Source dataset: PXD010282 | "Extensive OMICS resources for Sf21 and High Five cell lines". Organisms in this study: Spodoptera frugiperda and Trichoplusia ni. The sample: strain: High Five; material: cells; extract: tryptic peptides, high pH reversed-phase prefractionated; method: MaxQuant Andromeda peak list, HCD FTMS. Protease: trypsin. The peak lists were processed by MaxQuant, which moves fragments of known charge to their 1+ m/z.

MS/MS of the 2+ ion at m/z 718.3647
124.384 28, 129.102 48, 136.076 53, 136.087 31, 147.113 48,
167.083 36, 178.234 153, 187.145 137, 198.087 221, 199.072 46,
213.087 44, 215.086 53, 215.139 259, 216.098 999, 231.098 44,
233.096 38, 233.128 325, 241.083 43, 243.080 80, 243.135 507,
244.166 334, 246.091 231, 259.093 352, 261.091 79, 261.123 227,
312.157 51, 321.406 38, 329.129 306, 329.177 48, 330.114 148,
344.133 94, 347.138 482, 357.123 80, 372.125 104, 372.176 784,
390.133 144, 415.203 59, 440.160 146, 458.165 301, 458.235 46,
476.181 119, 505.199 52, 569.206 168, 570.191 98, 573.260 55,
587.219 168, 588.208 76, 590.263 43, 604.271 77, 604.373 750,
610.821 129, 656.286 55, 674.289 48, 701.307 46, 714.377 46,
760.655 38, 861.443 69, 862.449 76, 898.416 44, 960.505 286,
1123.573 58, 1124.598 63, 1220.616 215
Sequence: TNPYVFNNEIPK
Assignment confidence: 99%
Competing matches: none in contention
Molecular formula: C66H98N16O20
Theoretical neutral mass: 1434.7143 Da
Bond coverage: 7 of 11
Source protein: Protein male-specific lethal-1-like isoform X1 (LOC113495542, A0A7E5VP34)
Location: 199-210
Species: Trichoplusia ni
Measured neutral mass: 1434.715 Da
Order not shown by the fragments: T1-N2, N7-I10
Peaks accounted for: 147.113 [y1] | 244.166 [y2] | 714.377 [y6] | 861.443 [y7] | 960.505 [y8] | 1123.573 [y9] | 1220.616 [y10] | 610.821 [y10++] | 216.098 [b2] | 129.102 [y1-H2O] | 198.087 [b2-H2O] | 199.072 [b2-NH3] | 136.076 [immonium Y] | 862.449 [y7 iso1]